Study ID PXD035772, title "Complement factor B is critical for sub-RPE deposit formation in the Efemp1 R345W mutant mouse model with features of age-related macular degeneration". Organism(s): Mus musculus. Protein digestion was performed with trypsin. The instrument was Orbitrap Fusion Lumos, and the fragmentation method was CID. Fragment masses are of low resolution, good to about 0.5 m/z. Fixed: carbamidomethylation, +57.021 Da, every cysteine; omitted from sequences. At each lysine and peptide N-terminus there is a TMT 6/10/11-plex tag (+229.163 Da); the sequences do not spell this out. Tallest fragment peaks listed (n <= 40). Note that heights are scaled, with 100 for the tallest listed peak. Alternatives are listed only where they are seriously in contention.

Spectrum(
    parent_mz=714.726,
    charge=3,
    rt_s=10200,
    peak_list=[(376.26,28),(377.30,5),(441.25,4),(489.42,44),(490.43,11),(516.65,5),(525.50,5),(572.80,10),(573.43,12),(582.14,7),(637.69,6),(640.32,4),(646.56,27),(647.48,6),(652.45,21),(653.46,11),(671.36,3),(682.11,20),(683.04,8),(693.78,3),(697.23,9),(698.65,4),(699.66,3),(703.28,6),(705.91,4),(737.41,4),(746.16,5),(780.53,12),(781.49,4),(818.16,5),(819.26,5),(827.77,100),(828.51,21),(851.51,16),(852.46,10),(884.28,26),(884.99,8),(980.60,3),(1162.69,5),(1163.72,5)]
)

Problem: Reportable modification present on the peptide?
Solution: Yes. To report: oxidation on M3.

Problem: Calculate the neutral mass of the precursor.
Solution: Computed: 2141.156 Da. Method: (m/z − 1.00728) × 3.

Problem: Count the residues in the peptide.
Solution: 14 residues in total.

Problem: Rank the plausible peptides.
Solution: VNM(ox)FNPTLEAQYIK
Estimated confidence: very high
Next best: none in contention

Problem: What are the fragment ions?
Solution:
y1: 376.26
y1 isotope: 377.30
y2: 489.42
y2 isotope: 490.43
b7^2: 525.50
b8-18^2: 572.80
y9^2 or b9^2: 646.56
y3: 652.45
y3 isotope: 653.46
b10^2: 682.11
b4: 737.41
b11^2: 746.16
y4: 780.53
y4 isotope: 781.49
b12^2: 827.77
y5 or b5: 851.51
b13^2: 884.28
y6: 980.60
b8: 1162.69
b8 isotope: 1163.72

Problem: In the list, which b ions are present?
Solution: b4, b7, b8, b10, b11, b12 and b13.

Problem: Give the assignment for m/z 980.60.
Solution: m/z 980.60 corresponds to y6, i.e. the last 6 residues (EAQYIK), charge 1+.